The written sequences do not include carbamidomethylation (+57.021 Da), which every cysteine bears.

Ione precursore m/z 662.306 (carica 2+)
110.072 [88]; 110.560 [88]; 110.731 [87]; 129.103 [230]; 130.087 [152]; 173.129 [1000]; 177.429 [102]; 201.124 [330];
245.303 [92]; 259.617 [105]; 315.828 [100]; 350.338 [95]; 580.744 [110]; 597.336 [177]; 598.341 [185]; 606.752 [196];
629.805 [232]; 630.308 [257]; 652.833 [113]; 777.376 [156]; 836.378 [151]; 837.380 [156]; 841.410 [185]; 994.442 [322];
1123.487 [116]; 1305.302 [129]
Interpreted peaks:
173.129  a2
201.124  b2
994.442  y10
129.103  y1-H2O
837.380  y8 M+1
130.087  y1-NH3
836.378  y8
1123.487  y11
ID: SLEGTSNTDSANK
Confidence: 90%
Molecular formula: C51H86N16O25 | Calculated mass: 1322.5950 Da | Share of listed intensity explained: 50% | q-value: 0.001 | Species: Sparus aurata | Stretches of unproven order: S1-L2, G4-T5, S6-K13

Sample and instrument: The sample was prepared from Sparus aurata. Sample details: material: liver; trial: net handling; time: 45 days. Digest: trypsin. Data were collected on Q Exactive.